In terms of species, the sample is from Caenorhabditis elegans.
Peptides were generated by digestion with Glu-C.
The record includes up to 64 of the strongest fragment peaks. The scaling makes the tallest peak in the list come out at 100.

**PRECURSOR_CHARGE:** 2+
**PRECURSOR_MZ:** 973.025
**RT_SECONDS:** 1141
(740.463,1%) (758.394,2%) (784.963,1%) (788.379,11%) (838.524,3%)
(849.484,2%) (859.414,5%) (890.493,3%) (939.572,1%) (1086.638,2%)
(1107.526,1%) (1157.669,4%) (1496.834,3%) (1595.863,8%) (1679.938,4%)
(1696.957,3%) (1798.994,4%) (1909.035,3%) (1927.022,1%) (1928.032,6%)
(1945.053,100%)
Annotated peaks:
788.379	y7
859.414	y8
1107.526	y10
838.524	b8
939.572	b9
1086.638	b10
1157.669	b11
1496.834	b14
1696.957	b16
1679.938	b16-17
890.493	b17-18^2
1945.053	parent
First choice: IIKPGMVVTFAPQNVTTE
Confidence: 90%
PTMs: none
Chemical formula: C88H145N21O26S
Monoisotopic mass: 1944.0390 Da
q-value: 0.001
Organism: Caenorhabditis elegans
Measured neutral mass: 1944.035 Da
Peptide ends: one end was not made by the enzyme